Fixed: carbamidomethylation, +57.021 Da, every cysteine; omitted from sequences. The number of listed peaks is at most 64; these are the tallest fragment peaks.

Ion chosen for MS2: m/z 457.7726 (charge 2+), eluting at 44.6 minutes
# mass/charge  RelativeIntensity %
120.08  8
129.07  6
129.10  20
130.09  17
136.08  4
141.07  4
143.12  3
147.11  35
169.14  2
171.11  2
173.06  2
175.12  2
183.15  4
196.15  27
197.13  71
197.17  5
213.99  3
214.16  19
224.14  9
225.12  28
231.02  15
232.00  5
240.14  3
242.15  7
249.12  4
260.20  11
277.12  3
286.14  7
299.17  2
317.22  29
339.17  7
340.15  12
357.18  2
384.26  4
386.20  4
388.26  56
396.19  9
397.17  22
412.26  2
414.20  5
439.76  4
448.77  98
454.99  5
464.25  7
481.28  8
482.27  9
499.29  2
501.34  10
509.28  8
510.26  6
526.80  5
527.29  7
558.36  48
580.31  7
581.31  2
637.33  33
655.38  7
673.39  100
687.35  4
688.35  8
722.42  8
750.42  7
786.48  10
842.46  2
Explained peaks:
147.11,y1
260.20,y2
317.22,y3
388.26,y4
501.34,y5
558.36,y6
673.39,y7
786.48,y8
242.15,b2
357.18,b3
414.20,b4
129.10,y1-H2O
130.09,y1-NH3
655.38,y7-H2O
224.14,b2-H2O
225.12,b2-NH3
339.17,b3-H2O
340.15,b3-NH3
396.19,b4-H2O
397.17,b4-NH3
509.28,b5-H2O
510.26,b5-NH3
580.31,b6-H2O
637.33,b7-H2O
750.42,b8-H2O
214.16,a2
386.20,a4
448.77,parent-H2O++
129.07,internal AG
143.12,internal GL-CO
171.11,internal GL
173.06,internal DG
286.14,internal LDG
299.17,internal GLAG
Best match: QLDGLAGLK - near certain, 99%
Modified residues: none; Chemical formula: C40H71N11O13; Intensity explained: 73%; Bond coverage: 8 of 8; Organism: Homo sapiens; Precursor neutral mass: 913.531 Da; Order not fixed by the main ion series: none

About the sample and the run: The sample originates from Homo sapiens. Enzyme: trypsin. The spectra were recorded with HCD fragmentation.